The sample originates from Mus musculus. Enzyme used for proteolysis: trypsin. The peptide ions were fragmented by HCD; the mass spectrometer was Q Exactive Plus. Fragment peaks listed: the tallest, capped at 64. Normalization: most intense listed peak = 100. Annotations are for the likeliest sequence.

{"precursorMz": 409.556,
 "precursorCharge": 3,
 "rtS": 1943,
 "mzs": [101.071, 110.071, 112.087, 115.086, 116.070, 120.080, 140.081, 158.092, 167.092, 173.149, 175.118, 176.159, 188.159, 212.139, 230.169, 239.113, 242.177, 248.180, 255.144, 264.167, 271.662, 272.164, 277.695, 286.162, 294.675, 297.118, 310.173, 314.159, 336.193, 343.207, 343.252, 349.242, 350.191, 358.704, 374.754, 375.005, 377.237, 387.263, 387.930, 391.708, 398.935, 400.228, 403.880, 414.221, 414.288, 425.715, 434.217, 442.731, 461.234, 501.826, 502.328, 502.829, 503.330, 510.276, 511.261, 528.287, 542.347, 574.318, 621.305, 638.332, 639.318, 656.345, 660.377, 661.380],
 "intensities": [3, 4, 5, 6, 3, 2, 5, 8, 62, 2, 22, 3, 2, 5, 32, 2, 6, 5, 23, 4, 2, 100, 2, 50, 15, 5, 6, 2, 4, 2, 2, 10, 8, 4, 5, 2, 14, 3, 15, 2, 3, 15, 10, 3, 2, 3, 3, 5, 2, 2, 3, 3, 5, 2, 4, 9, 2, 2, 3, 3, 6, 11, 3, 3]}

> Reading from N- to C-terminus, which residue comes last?
Arginine, symbol R.

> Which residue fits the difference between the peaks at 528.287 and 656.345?
Here the gap is 128.058, a match for glutamine (Q) with its residue mass of 128.059.

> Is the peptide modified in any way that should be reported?
Yes. The peptide carries the following: a TMT 6/10/11-plex tag on the N-terminus and carbamidomethylation on H2.

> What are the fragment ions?
175.118,y1
343.207,y3
400.228,y4
528.287,y5
656.345,y6
425.715,y7++
377.237,b1
286.162,b2++
350.191,b3++
414.221,b4++
442.731,b5++
158.092,y1-NH3
255.144,y2-NH3
511.261,y5-NH3
639.318,y6-NH3
434.217,b5-NH3++
349.242,a1
403.880,parent-NH3+++
101.071,imm(Q)
110.071,imm(H)
112.087,imm(R-NH3)
120.080,imm(F)
230.169,intact tag

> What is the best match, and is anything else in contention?
- (tmt)-FH(cam)QQGAPR 90%

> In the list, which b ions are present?
b1, b2, b3, b4 and b5.

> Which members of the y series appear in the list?
y1, y3, y4, y5, y6 and y7.

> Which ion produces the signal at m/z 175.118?
Peak m/z 175.118 -> y1: the last residue (R), charge 1+.